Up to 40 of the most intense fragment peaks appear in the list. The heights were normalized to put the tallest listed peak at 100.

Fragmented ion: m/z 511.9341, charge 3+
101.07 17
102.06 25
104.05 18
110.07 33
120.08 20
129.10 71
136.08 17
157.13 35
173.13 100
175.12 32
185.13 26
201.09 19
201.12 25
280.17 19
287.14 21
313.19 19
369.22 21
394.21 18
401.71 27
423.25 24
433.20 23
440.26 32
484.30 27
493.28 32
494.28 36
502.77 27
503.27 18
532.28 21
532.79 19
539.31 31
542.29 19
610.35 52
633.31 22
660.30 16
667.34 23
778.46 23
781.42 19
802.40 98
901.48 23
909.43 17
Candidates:
  SIASHHVPYVMHR | high
Modified residues: none
Elemental formula: C68H104N22O17S
Theoretical neutral mass: 1532.7671 Da
Precursor mass error: +8.7 ppm
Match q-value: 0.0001
Source protein: LarA-like N-terminal domain-containing protein (DEACI_0069, A0A8S0XB46)
Species: Acididesulfobacillus acetoxydans
Neutral mass: 1532.780 Da
Labelled peaks: 175.12: y1, 542.29: y4, 802.40: y6, 401.71: y6(2+), 901.48: y7, 667.34: y11(2+), 201.12: b2, 633.31: b6, 173.13: a2, 433.20: internal-ASHH, 104.05: imm M, 110.07: imm H, 136.08: imm Y

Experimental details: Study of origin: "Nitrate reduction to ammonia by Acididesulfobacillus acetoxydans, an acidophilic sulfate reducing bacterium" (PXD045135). Species: Acididesulfobacillus acetoxydans. Sample details: strain: DSM 29876; material: cells; medium: anoxic basal medium with glycerol and yeast extract; time: mid-exponential phase; treatment: nitrate as electron acceptor (20 mM nitrate). Digestion: trypsin. Measured on Orbitrap Exploris 480 (HCD).